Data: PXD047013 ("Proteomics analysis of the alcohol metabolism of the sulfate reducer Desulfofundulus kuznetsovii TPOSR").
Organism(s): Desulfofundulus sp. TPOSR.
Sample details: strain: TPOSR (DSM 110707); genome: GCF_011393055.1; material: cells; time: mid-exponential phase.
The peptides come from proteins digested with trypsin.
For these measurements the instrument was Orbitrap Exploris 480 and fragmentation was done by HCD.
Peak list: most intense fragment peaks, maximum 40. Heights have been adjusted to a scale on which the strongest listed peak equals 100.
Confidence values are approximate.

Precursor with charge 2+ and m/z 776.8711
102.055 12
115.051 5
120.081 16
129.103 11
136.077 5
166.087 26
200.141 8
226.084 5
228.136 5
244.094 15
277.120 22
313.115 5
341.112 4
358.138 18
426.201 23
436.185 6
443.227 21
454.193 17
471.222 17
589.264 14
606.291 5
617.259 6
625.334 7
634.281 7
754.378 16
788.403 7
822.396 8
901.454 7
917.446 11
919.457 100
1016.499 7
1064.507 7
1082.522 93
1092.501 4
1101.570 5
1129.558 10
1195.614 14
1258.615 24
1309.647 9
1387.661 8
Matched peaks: 166.087 -> y1, 822.396 -> y6, 919.457 -> y7, 1082.522 -> y8, 1195.614 -> y9, 1309.647 -> y10, 115.051 -> b2, 244.094 -> b3, 358.138 -> b4, 471.222 -> b5, 634.281 -> b6, 1129.558 -> b10, 1258.615 -> b11, 1387.661 -> b12, 277.120 -> y2-H2O, 901.454 -> y7-H2O, 1064.507 -> y8-H2O, 226.084 -> b3-H2O, 341.112 -> b4-NH3, 454.193 -> b5-NH3, 617.259 -> b6-NH3, 443.227 -> a5, 606.291 -> a6, 1101.570 -> a10, 200.141 -> internal-NI-CO, 228.136 -> internal-NI, 625.334 -> internal-PREIE, 754.378 -> internal-PREIEE, 102.055 -> imm. E, 120.081 -> imm. F, 136.077 -> imm. Y
Rank 1: GGENIYPREIEEF
Confidence: 99%
Monoisotopic mass: 1551.7205 Da
Precursor mass error: +4.6 ppm
Share of listed intensity explained: 86%
Cleavage: one end was not made by the enzyme
Residues whose order the peaks leave open: R8-I10